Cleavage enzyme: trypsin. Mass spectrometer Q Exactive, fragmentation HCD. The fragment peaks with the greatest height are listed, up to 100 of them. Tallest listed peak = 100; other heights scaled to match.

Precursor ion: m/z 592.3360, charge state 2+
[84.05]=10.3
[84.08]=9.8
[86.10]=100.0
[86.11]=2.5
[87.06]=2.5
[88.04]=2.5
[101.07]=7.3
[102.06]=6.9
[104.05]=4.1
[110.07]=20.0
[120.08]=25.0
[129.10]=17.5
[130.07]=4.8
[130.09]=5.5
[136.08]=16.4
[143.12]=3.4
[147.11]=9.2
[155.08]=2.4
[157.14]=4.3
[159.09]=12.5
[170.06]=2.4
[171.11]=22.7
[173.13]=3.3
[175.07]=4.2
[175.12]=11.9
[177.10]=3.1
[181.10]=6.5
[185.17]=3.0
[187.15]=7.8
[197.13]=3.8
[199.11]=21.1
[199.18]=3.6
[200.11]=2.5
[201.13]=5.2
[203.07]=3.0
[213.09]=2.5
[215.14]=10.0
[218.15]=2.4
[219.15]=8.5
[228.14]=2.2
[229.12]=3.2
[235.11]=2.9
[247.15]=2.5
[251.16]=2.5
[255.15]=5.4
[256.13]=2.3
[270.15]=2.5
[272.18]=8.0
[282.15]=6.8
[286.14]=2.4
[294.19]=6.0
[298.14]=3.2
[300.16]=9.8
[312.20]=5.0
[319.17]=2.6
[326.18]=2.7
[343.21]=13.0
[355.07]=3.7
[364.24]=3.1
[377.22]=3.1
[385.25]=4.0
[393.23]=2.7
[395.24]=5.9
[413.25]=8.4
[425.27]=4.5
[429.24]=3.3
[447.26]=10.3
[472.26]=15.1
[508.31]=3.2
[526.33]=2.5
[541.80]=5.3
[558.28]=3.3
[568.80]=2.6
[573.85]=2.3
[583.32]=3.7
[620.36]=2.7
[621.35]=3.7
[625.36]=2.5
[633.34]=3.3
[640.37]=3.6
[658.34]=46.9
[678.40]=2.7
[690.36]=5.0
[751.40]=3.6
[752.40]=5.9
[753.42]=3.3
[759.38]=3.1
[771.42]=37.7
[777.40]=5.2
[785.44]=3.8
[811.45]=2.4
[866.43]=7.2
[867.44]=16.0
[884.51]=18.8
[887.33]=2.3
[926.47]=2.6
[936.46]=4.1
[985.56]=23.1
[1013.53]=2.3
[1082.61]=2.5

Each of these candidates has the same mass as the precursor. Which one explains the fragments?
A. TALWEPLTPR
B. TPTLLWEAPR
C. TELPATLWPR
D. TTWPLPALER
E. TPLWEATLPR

B, that is, TPTLLWEAPR.

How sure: 99%
Peaks accounted for: 175.12 (y1), 272.18 (y2), 343.21 (y3), 472.26 (y4), 658.34 (y5), 771.42 (y6), 884.51 (y7), 985.56 (y8), 1082.61 (y9), 541.80 (y9^2), 199.11 (b2), 300.16 (b3), 413.25 (b4), 526.33 (b5), 255.15 (y2-NH3), 326.18 (y3-NH3), 753.42 (y6-H2O), 181.10 (b2-H2O), 282.15 (b3-H2O), 508.31 (b5-H2O), 171.11 (a2), 385.25 (a4), 583.32 (prec-H2O^2), 187.15 (int(TL-CO)), 197.13 (int(TL-H2O)), 215.14 (int(TL)), 298.14 (int(EAP)), 84.05 (Imm-E-H2O), 86.10 (Imm-L/I), 102.06 (Imm-E), 159.09 (Imm-W)